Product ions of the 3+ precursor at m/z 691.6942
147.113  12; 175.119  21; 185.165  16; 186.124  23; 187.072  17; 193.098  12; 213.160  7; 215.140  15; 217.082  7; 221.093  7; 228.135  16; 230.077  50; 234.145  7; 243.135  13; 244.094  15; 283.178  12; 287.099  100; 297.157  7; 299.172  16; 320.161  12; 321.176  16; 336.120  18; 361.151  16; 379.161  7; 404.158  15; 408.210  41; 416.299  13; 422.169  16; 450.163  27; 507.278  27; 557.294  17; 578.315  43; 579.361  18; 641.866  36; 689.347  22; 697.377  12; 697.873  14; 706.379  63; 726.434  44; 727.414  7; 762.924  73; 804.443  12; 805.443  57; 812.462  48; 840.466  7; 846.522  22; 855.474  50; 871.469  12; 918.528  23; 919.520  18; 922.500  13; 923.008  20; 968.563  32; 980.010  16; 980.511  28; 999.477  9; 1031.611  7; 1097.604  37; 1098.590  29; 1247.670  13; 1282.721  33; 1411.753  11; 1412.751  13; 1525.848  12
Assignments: 147.113 y1+ +K, 416.299 y3+ +LR, 579.361 y4+ +Y, 726.434 y5+ +F, 855.474 y6+ +E, 968.563 y7+ +L, 1097.604 y8+ +E, 1282.721 y10+ +GK, 641.866 y10++, 1411.753 y11+ +E, 706.379 y11++, 762.924 y12++ +L, 812.462 y13++ +V, 922.500 y15++ +GY, 980.010 y16++ +D, 230.077 b2+ +(+43.01)-AD, 287.099 b3+ +G, 450.163 b4+ +Y, 697.377 y11-H2O++, 697.873 y11-NH3++, 422.169 a4+, 185.165 internal VL-CO, 186.124 internal GK, 187.072 internal EG, 193.098 internal GY-CO, 213.160 internal VL, 215.140 internal LE-CO, 221.093 internal GY, 243.135 internal LE, 320.161 internal GYV, 336.120 internal DGY, 923.008 y15++ M+1, 980.511 y16++ M+1, 1412.751 y11+ M+1
Potential peptides:
1. (+43.01)-ADGYVLEGKELEFYLRK (fairly confident)
PTMs: carbamylation on the N-terminus
Chemical formula: C95H145N23O29
Theoretical neutral mass: 2072.0579 Da
Mass error: +1.4 ppm
Cleavages seen: 14 of 16
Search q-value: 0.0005
Protein's organism: Mus musculus
Neutral mass: 2072.061 Da
Stretches of unproven order: G8-K9, L15-R16

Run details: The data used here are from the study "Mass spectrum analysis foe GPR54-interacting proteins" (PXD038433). The material is from Mus musculus. The study asks how the GPCR Gpr54, activated by kisspeptin-10 (Kp-10), controls Src kinase activity in osteoclasts. Gpr54 was immunoprecipitated from RAW264.7 macrophage lysates with or without 20 minutes of Kp-10 treatment, and co-precipitated proteins, especially phosphatases, were identified by label-free mass spectrometry. Anti-Gpr54 co-IP from RAW264.7 whole-cell lysates; on-bead urea/DTT/iodoacetamide, trypsin digestion; nanoLC C18 (15 cm MagicC18) 100 min acetonitrile gradient; Q Exactive data-dependent top-10 MS/MS; Proteome Discoverer label-free search. Sample details: strain: RAW264.7; material: macrophage cell line whole-cell lysate; time: 20 minutes; extract: anti-Gpr54 immunoprecipitation, on-bead tryptic digest. Protease: trypsin. Acquisition details: instrument Q Exactive, fragmentation HCD.